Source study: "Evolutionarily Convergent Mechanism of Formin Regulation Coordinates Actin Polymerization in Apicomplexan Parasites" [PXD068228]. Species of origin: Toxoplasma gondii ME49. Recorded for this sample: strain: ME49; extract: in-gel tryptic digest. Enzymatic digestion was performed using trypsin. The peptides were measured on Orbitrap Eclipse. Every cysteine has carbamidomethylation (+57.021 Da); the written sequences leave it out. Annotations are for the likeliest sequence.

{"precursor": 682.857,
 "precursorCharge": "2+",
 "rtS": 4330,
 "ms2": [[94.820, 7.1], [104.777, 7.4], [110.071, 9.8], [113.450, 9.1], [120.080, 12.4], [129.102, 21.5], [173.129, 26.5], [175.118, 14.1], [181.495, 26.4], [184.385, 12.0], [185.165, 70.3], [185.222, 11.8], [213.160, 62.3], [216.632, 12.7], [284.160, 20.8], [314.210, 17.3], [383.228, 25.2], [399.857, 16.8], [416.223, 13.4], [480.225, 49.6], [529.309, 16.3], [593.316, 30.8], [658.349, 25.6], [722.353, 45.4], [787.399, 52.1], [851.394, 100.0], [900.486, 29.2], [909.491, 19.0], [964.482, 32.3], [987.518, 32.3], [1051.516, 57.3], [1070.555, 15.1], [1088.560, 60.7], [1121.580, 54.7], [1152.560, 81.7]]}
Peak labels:
ion	m/z
y1 +R	175.118
y4 +AM(+15.99)S	480.225
y5 +L	593.316
y6 +E	722.353
y7 +E	851.394
y8 +L	964.482
y9 +S	1051.516
y10 +T	1152.560
b2 +VL	213.160
b3 +T	314.210
y5-CH4SO	529.309
y6-CH4SO	658.349
y7-CH4SO	787.399
y8-CH4SO	900.486
y9-CH4SO	987.518
y10-CH4SO	1088.560
b4-H2O	383.228
a2	185.165
Likeliest peptide: VLTSLEELAM(+15.99)SR, 0.99
PTMs: oxidation on M10
Molecular formula: C57H101N15O21S
Backbone bonds with an ion: 8 of 11
From protein: PH domain-containing protein (TGME49_202120, S8GEJ5)
Species: Toxoplasma gondii